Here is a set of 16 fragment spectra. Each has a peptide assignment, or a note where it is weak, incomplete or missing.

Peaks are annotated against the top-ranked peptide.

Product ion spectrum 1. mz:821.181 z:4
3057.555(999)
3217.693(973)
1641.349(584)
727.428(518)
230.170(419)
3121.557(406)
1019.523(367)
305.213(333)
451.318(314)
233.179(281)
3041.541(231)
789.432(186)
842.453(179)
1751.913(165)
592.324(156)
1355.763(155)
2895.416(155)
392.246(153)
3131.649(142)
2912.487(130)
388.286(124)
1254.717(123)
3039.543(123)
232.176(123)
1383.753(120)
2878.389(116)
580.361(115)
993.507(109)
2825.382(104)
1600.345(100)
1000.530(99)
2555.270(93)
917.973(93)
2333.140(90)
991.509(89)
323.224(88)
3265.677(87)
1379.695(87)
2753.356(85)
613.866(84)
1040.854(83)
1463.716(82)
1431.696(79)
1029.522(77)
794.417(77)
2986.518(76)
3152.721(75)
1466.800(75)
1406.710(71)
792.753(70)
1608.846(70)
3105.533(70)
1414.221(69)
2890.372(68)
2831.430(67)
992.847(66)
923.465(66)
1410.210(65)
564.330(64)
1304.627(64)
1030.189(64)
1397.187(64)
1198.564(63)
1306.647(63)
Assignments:
- 451.318: y1 +K(tmtpro)
- 580.361: y2 +E
- 727.428: y3 +F
- 842.453: y4 +D
- 1751.913: y9
- 1410.210: y15(2+)
- 392.246: b1 +(tmtpro)-S
- 592.324: b3 +AE
- 1254.717: b6 +TEK(tmtpro)
- 1383.753: b7 +E
- 2555.270: b14
- 1466.800: b8-64
- 564.330: a3
- 1355.763: a7
- 1641.349: p(2+)
- 305.213: tag ion
Likeliest peptide: (tmtpro)-SAETEK(tmtpro)EM(ox)ANM(diox)K(tmtpro)EDFEK(tmtpro)
Probability correct: 85%
Lower-ranked matches: -

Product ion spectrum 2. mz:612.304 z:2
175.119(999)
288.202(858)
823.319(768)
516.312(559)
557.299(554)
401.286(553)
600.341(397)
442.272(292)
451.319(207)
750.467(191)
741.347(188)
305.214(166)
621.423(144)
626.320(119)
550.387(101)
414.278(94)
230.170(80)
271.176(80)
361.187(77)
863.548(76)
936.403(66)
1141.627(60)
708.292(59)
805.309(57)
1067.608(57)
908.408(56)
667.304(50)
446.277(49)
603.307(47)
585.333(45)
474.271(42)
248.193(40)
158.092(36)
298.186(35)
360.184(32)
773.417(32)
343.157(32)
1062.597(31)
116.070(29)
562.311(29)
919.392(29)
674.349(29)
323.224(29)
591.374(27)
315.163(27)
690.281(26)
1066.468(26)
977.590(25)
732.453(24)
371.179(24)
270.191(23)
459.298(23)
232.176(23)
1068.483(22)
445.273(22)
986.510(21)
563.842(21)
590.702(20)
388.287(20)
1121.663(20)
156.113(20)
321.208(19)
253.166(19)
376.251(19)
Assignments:
- 175.119: y1 +R
- 288.202: y2 +L
- 401.286: y3 +L
- 516.312: y4 +D
- 667.304: y5 +C[+47.9847]
- 442.272: b1 +[+304.2071]-H
- 557.299: b2 +D
- 708.292: b3 +C[+47.9847]
- 823.319: b4 +D
- 936.403: b5 +L
- 158.092: y1-17
- 270.191: y2-18
- 271.176: y2-17
- 690.281: b3-18
- 805.309: b4-18
- 414.278: a1
- 908.408: a5
- 305.214: tag ion
Likeliest peptide: [+304.2071]-HDC[+47.9847]DLLR
Probability correct: 40%
Lower-ranked matches: -

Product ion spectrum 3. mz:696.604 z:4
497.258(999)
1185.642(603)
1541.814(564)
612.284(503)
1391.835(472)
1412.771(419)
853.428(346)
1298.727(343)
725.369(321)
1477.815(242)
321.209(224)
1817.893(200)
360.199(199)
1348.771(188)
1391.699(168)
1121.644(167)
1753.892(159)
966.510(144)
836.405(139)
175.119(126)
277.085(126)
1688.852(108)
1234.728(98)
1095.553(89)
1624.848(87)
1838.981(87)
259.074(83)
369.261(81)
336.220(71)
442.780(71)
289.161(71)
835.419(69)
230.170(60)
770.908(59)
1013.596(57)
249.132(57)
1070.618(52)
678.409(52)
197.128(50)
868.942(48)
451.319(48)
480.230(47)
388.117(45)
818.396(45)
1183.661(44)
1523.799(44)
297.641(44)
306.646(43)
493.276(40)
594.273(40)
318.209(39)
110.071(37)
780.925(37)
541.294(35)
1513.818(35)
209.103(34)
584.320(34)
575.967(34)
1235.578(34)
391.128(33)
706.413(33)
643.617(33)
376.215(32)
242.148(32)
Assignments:
- 175.119: y1 +R
- 289.161: y2 +N
- 369.261: b1(2+) +(tmtpro)-K(tmtpro)
- 442.780: b2(2+) +M(ox)
- 1013.596: b3 +E
- 1070.618: b4 +G
- 1185.642: b5 +D
- 1298.727: b6 +L
- 1412.771: b7 +N
- 1541.814: b8 +E
- 1121.644: b5-64
- 584.320: b5-18(2+)
- 1234.728: b6-64
- 1348.771: b7-64
- 1477.815: b8-64
- 1523.799: b8-18
- 1513.818: a8
- 110.071: imm(H)
Likeliest peptide: (tmtpro)-K(tmtpro)M(ox)EGDLNEMEIQLN(deam)HSNR
Probability correct: 60%
Lower-ranked matches: (tmtpro)-K(tmtpro)M(ox)EGDLNEMEIQ(deam)LNHSNR, probability 20%; (tmtpro)-K(tmtpro)M(ox)EGDLNEMEIQLNHSN(deam)R, probability 5%

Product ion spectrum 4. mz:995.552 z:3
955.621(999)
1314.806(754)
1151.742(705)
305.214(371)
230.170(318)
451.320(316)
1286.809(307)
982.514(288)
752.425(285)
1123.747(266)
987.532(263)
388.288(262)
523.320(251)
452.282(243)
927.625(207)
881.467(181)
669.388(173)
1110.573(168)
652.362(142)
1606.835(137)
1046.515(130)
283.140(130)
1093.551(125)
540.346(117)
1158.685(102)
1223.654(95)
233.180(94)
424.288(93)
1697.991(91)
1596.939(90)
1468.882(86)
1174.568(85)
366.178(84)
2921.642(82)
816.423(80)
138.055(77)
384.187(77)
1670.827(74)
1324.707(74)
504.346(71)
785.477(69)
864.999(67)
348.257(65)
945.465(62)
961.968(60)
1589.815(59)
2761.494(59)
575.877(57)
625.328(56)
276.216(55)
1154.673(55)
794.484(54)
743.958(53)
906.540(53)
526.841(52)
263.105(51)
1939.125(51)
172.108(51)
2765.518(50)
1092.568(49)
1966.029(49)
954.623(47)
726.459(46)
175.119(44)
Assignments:
- 451.320: y1 +K(tmtpro)
- 669.388: y2 +W(diox)
- 816.423: y3 +M(ox)
- 945.465: y4 +E
- 1046.515: y5 +T
- 1174.568: y6 +Q
- 1670.827: y11
- 452.282: b1 +(tmtpro)-F
- 523.320: b2 +A
- 955.621: b3 +K(tmtpro)
- 526.841: b4(2+) +P
- 1151.742: b5 +V
- 1314.806: b6 +Y
- 1468.882: b8 +PG
- 1596.939: b9 +Q
- 1697.991: b10 +T
- 1939.125: b12 +LQ
- 652.362: y2-17
- 752.425: y3-64
- 881.467: y4-64
- 982.514: y5-64
- 1110.573: y6-64
- 1223.654: y7-64
- 1324.707: y8-64
- 1606.835: y11-64
- 1966.029: y14-64
- 424.288: a1
- 927.625: a3
- 1123.747: a5
- 1286.809: a6
- 283.140: internal PGQ
- 384.187: internal PGQT
- 504.346: internal AK(tmtpro)
- 625.328: internal PGQTLQ
- 305.214: tag ion
Likeliest peptide: (tmtpro)-FAK(tmtpro)PVYPGQTLQTEM(ox)W(diox)K(tmtpro)
Probability correct: 90%
Lower-ranked matches: -

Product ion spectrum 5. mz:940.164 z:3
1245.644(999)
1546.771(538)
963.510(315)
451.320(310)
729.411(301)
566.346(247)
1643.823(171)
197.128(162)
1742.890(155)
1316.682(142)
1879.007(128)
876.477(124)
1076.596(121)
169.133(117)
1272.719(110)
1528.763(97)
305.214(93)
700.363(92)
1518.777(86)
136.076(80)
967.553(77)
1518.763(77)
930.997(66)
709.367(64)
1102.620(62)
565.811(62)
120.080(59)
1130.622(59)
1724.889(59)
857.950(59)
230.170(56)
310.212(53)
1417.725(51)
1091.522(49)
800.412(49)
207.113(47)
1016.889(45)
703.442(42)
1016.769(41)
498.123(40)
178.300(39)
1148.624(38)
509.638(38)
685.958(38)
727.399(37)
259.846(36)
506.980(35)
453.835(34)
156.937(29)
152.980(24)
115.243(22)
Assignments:
- 451.320: y1 +K(tmtpro)
- 566.346: y2 +D
- 729.411: y3 +Y
- 876.477: y4 +F
- 963.510: y5 +S
- 1076.596: y6 +I
- 1272.719: y8 +PV
- 703.442: b3 +(tmtpro)-RLE
- 967.553: b5 +TY
- 1130.622: b6 +Y
- 565.811: b6(2+)
- 1245.644: b7 +N(deam)
- 1316.682: b8 +A
- 1417.725: b9 +T
- 709.367: b9(2+)
- 1546.771: b10 +E
- 1643.823: b11 +P
- 1742.890: b12 +V
- 700.363: b9-18(2+)
- 1528.763: b10-18
- 1724.889: b12-18
- 1102.620: a6
- 1518.777: a10
- 169.133: internal PV-28
- 197.128: internal PV
- 310.212: internal PVI
- 120.080: imm(F)
- 136.076: imm(Y)
- 305.214: tag ion
Likeliest peptide: (tmtpro)-RLETYYN(deam)ATEPVISFYDK(tmtpro)
Probability correct: 99%
Lower-ranked matches: -

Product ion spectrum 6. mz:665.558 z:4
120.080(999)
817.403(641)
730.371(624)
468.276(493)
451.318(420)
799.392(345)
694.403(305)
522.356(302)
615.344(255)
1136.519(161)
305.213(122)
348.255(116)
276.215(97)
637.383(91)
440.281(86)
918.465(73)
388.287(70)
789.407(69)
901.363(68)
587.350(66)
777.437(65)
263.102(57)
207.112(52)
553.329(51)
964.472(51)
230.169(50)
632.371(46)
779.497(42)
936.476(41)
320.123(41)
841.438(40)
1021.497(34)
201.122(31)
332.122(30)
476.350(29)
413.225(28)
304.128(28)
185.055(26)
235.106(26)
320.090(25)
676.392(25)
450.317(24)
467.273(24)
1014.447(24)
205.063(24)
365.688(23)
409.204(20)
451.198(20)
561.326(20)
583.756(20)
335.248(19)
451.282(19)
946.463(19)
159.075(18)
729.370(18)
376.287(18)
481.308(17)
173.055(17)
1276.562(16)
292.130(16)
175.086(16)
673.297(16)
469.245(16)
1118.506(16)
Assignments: none made
Likeliest peptide: no peptide assigned

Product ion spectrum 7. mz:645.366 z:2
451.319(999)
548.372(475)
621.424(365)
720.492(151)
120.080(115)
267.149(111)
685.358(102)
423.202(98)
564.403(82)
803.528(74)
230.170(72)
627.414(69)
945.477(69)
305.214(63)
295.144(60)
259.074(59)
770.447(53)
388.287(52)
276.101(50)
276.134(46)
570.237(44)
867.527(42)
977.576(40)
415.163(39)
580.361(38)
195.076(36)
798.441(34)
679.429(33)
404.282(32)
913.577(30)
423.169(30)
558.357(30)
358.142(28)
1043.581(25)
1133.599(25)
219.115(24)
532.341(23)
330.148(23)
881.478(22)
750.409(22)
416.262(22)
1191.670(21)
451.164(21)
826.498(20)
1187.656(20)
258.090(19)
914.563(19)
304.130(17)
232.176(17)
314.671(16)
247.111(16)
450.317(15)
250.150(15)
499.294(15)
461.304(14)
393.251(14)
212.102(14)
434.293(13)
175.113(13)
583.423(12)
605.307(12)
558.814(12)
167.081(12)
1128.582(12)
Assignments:
- 451.319: y1 +K(tmtpro)
- 564.403: y2 +L
- 621.424: y3 +G
- 720.492: y4 +V
- 867.527: y5 +M(ox)
- 295.144: b2 +FF
- 423.202: b3 +Q
- 570.237: b4 +M(ox)
- 434.293: y1-17
- 803.528: y5-64
- 605.307: b5-64
- 267.149: a2
- 219.115: internal M(ox)V-28
- 247.111: internal M(ox)V
- 276.101: internal QM(ox)
- 276.134: internal FQ
- 304.130: internal M(ox)VG
- 423.169: internal FQM(ox)
- 120.080: imm(F)
- 305.214: tag ion
Likeliest peptide: FFQM(ox)VGLK(tmtpro)
Probability correct: 99%
Lower-ranked matches: -

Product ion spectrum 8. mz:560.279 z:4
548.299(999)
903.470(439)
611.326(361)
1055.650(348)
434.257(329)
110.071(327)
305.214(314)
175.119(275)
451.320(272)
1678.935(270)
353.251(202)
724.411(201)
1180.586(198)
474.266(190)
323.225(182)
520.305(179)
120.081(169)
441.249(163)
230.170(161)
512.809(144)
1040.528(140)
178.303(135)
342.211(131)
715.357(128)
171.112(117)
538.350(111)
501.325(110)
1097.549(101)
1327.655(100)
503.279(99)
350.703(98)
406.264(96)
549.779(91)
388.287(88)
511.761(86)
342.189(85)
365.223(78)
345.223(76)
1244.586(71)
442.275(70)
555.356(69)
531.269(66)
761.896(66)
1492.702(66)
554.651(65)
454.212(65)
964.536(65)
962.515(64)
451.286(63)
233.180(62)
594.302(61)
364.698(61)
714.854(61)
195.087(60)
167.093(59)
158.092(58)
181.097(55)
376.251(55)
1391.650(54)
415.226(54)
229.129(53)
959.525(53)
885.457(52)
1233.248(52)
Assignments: none made
Likeliest peptide: unassigned

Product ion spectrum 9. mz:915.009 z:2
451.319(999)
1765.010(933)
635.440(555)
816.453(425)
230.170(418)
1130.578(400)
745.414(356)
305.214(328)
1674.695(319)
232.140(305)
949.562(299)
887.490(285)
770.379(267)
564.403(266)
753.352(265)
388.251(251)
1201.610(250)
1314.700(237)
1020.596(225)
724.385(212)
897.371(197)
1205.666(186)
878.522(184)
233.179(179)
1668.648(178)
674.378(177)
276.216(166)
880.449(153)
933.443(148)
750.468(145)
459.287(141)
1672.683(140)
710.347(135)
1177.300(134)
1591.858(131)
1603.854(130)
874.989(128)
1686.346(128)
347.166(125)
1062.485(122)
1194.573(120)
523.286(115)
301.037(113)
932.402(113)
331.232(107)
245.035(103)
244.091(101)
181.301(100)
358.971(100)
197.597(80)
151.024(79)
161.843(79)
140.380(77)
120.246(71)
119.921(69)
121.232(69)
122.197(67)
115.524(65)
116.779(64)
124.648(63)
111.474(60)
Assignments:
- 451.319: y1 +K(tmtpro)
- 564.403: y2 +I
- 635.440: y3 +A
- 750.468: y4 +N(deam)
- 878.522: y5 +Q
- 949.562: y6 +A
- 1020.596: y7 +A
- 523.286: b2 +(tmtpro)-M(ox)A
- 880.449: b6
- 1194.573: b9 +AQN(deam)
- 459.287: b2-64
- 674.378: b4-64
- 745.414: b5-64
- 816.453: b6-64
- 887.490: b7-64
- 1130.578: b9-64
- 1201.610: b10-64
- 1314.700: b11-64
- 305.214: tag ion
Likeliest peptide: (tmtpro)-M(ox)ATNAAAQN(deam)AIK(tmtpro)
Probability correct: 99%
Lower-ranked matches: -

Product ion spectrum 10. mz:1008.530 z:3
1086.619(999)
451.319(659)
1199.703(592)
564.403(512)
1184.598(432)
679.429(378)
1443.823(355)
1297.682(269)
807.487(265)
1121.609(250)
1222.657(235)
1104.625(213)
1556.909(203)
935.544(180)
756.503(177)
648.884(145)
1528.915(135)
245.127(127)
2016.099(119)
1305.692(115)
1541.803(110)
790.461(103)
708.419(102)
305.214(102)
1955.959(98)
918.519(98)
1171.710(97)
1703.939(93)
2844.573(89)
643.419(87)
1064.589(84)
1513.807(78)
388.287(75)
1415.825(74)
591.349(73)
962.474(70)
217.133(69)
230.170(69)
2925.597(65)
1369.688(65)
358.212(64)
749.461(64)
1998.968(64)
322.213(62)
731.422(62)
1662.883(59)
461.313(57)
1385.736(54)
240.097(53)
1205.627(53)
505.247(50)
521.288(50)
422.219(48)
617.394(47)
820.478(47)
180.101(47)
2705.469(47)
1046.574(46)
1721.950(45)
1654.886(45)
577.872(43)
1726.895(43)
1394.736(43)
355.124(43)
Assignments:
- 451.319: y1 +K(tmtpro)
- 564.403: y2 +L
- 679.429: y3 +D
- 807.487: y4 +Q
- 935.544: y5 +Q
- 1064.589: y6 +E
- 1121.609: y7 +G
- 1222.657: y8 +T
- 1369.688: y9 +M(ox)
- 1726.895: y12 +PFL
- 461.313: b1 +(tmtpro)-R
- 1184.598: b7
- 1297.682: b8 +L
- 1394.736: b9 +P
- 1541.803: b10 +F
- 1654.886: b11 +L
- 790.461: y4-17
- 918.519: y5-17
- 1046.574: y6-18
- 1205.627: y8-17
- 1305.692: y9-64
- 643.419: b3-98
- 322.213: b3-98(2+)
- 756.503: b4-98
- 1086.619: b7-98
- 1199.703: b8-98
- 648.884: b9-98(2+)
- 1443.823: b10-98
- 1556.909: b11-98
- 1703.939: b12-98
- 1513.807: a10
- 217.133: internal PF-28
- 245.127: internal PF
- 358.212: internal LPF
- 505.247: internal PFLM(ox)
- 305.214: tag ion
Likeliest peptide: (tmtpro)-RLS(ph)LSQDLPFLM(ox)TGEQQDLK(tmtpro)
Probability correct: 90%
Lower-ranked matches: -

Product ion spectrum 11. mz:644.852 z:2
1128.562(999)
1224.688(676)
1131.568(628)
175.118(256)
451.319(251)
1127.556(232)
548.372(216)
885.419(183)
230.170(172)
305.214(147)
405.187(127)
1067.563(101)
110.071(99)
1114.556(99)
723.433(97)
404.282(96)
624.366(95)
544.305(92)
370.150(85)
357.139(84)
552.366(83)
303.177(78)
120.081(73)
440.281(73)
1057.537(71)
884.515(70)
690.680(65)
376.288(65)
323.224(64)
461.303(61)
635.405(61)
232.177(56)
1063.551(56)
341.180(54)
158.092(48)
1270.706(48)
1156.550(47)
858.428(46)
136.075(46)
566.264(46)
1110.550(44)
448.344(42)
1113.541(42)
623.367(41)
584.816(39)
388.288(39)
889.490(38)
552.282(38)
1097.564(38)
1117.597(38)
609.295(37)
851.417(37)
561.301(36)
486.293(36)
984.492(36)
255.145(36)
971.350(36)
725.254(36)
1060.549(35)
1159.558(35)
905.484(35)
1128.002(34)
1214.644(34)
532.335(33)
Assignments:
- 175.118: y1 +R
- 566.264: y5
- 885.419: y8 +GYV
- 404.282: b1 +(tmtpro)-V
- 461.303: b2 +G
- 624.366: b3 +Y
- 723.433: b4 +V
- 158.092: y1-17
- 405.187: y3-17
- 376.288: a1
- 136.075: imm(Y)
- 305.214: tag ion
Likeliest peptide: (tmtpro)-VGYVSGW(kyn)GR
Probability correct: 85%
Lower-ranked matches: -

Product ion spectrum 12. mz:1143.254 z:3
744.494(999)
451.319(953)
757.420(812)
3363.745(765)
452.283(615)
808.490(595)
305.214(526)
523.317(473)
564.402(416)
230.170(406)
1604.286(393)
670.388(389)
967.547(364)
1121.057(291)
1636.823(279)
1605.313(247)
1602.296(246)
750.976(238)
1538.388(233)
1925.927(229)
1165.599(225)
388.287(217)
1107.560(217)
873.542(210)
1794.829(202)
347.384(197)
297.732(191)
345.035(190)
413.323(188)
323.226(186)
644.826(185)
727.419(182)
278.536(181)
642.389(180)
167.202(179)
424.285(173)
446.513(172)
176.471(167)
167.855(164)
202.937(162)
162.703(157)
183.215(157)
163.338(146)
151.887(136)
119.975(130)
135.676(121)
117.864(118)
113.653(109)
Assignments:
- 451.319: y1 +K(tmtpro)
- 564.402: y2 +L
- 808.490: y4 +PM(ox)
- 452.283: b1 +(tmtpro)-F
- 523.317: b2 +A
- 670.388: b3 +F
- 757.420: b4 +S
- 967.547: b6 +PL
- 744.494: y4-64
- 424.285: a1
- 642.389: a3
- 305.214: tag ion
Likeliest peptide: (tmtpro)-FAFSPLSEEDEEDEQK(tmtpro)EPM(ox)LK(tmtpro) selected as M+1
Probability correct: 65%
Lower-ranked matches: (tmtpro)-FAFSPLSEEDEEDEQK(tmtpro)EP(ox)MLK(tmtpro) selected as M+1, probability 20%
Localization is not certain.

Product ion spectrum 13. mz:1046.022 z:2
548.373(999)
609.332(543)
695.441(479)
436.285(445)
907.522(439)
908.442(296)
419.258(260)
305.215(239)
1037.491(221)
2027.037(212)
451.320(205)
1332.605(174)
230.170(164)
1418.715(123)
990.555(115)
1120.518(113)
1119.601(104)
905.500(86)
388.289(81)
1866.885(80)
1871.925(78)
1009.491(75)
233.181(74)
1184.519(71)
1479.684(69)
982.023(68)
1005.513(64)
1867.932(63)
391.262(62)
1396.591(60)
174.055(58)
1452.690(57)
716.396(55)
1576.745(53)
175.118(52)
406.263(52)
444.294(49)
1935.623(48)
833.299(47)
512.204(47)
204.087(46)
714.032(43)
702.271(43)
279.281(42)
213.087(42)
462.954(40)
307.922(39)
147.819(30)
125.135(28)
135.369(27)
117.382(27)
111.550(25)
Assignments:
- 451.320: y1 +K(tmtpro)
- 548.373: y2 +P
- 695.441: y3 +F
- 907.522: y5 +PD
- 419.258: b1 +(tmtpro)-N
- 609.332: b2 +W(kyn)
- 908.442: b5 +PSD
- 1037.491: b6 +E
- 1184.519: b7 +M(ox)
- 1396.591: b9 +PD
- 990.555: y6-64
- 1119.601: y7-64
- 1418.715: y10-64
- 1120.518: b7-64
- 1332.605: b9-64
- 391.262: a1
- 1009.491: a6
- 213.087: internal PD
- 305.215: tag ion
Likeliest peptide: (tmtpro)-NW(kyn)PSDEM(ox)PDFPK(tmtpro)
Probability correct: 90%
Lower-ranked matches: -

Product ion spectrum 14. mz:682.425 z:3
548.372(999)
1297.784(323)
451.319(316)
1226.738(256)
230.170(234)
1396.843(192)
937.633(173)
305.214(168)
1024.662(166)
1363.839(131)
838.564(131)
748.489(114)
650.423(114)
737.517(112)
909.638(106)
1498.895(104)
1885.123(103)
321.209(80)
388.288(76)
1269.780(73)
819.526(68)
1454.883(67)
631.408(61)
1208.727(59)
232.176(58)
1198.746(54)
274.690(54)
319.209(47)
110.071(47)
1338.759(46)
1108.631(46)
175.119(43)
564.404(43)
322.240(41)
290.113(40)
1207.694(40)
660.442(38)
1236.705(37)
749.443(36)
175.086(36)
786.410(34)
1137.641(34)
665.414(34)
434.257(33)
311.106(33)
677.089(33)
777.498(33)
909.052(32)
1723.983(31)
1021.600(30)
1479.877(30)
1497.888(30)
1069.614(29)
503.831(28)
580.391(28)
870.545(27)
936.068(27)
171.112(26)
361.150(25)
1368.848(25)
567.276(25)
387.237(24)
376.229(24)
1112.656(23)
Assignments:
- 451.319: y1 +K(tmtpro)
- 548.372: y2 +P
- 274.690: y2(2+)
- 748.489: y4 +VT
- 819.526: y5 +A
- 1021.600: y6 +W(ox)
- 1108.631: y7 +S
- 1207.694: y8 +V
- 737.517: b1 +(tmtpro)-K(tmtpro)
- 838.564: b2 +T
- 937.633: b3 +V
- 1024.662: b4 +S
- 1226.738: b5 +W(ox)
- 1297.784: b6 +A
- 1396.843: b7 +V
- 1497.888: b8 +T
- 749.443: b8(2+)
- 631.408: y3-18
- 503.831: b4-18(2+)
- 1208.727: b5-18
- 1479.877: b8-18
- 909.638: a3
- 1198.746: a5
- 1269.780: a6
- 1368.848: a7
- 171.112: internal AV
- 290.113: internal SW(ox)
- 361.150: internal SW(ox)A
- 305.214: tag ion
Likeliest peptide: (tmtpro)-K(tmtpro)TVSW(ox)AVTPK(tmtpro)
Probability correct: 90%
Lower-ranked matches: -

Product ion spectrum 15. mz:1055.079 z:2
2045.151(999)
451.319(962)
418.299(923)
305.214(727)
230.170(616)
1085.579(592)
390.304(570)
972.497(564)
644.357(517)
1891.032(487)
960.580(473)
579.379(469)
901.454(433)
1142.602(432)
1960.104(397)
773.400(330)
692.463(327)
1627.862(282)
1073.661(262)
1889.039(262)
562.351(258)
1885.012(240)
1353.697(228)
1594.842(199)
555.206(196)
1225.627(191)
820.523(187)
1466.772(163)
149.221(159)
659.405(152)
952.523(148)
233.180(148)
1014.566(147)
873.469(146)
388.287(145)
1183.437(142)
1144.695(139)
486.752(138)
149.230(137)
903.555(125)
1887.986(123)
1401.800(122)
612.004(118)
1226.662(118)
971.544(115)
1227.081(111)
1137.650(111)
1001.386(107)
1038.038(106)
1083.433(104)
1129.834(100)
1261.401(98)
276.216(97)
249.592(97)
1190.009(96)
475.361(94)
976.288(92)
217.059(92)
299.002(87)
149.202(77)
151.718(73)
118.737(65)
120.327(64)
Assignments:
- 451.319: y1 +K(tmtpro)
- 579.379: y2 +Q
- 692.463: y3 +L
- 820.523: y4 +Q
- 418.299: b1 +(tmtpro)-I
- 644.357: b3 +ED(-h2o)
- 773.400: b4 +E
- 901.454: b5 +Q
- 972.497: b6 +A
- 1085.579: b7 +L
- 1142.602: b8 +G
- 562.351: y2-17
- 903.555: y5-64
- 960.580: y6-64
- 1073.661: y7-64
- 1144.695: y8-64
- 1401.800: y10-64
- 1627.862: y12-64
- 1353.697: b10-64
- 1466.772: b11-64
- 1594.842: b12-64
- 390.304: a1
- 873.469: a5
- 305.214: tag ion
Likeliest peptide: (tmtpro)-IED(-h2o)EQALGM(ox)QLQK(tmtpro)
Probability correct: 45%
Lower-ranked matches: (tmtpro)-IE(-h2o)DEQALGM(ox)QLQK(tmtpro), probability 45%
Localization is not certain.

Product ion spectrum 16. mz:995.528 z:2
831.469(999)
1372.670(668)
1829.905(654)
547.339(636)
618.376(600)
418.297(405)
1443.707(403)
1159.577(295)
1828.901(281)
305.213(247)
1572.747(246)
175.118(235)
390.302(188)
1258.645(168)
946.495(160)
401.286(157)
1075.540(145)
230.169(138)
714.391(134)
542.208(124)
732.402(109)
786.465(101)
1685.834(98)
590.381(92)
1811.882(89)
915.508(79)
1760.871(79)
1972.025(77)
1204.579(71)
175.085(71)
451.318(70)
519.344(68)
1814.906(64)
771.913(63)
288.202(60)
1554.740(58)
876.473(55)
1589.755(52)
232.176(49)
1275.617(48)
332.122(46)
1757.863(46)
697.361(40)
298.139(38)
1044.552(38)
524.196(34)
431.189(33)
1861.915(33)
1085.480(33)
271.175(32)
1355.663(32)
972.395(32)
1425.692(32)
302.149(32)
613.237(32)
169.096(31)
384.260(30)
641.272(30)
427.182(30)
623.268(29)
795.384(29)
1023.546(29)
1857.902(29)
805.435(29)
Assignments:
- 175.118: y1 +R
- 288.202: y2 +L
- 401.286: y3 +I
- 732.402: y5 +W(ox)E
- 831.469: y6 +V
- 946.495: y7 +D
- 1075.540: y8 +E
- 1204.579: y9 +E
- 1275.617: y10 +A
- 1372.670: y11 +P
- 1443.707: y12 +A
- 1572.747: y13 +E
- 418.297: b1 +(tmtpro)-L
- 547.339: b2 +E
- 618.376: b3 +A
- 786.465: b5 +PA
- 915.508: b6 +E
- 1044.552: b7 +E
- 1159.577: b8 +D
- 1258.645: b9 +V
- 1589.755: b11 +W(ox)E
- 271.175: y2-17
- 384.260: y3-17
- 714.391: y5-18
- 1425.692: y12-18
- 1554.740: y13-18
- 390.302: a1
- 519.344: a2
- 590.381: a3
- 169.096: internal AP
- 298.139: internal EAP
- 302.149: internal VW(ox)
- 332.122: internal W(ox)E
- 427.182: internal PAEE
- 431.189: internal VW(ox)E
- 542.208: internal PAEED
- 641.272: internal PAEEDV
- 305.213: tag ion
Likeliest peptide: (tmtpro)-LEAPAEEDVW(ox)EILR
Probability correct: 75%
Lower-ranked matches: -

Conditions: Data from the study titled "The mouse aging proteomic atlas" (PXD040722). This one is from Mus musculus. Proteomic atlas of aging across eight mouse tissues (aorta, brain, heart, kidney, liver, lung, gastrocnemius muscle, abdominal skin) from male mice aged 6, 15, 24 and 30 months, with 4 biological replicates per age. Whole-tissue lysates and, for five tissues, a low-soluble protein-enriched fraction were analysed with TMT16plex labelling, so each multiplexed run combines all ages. Digestion was done with trypsin. Instrument = Orbitrap Fusion Lumos.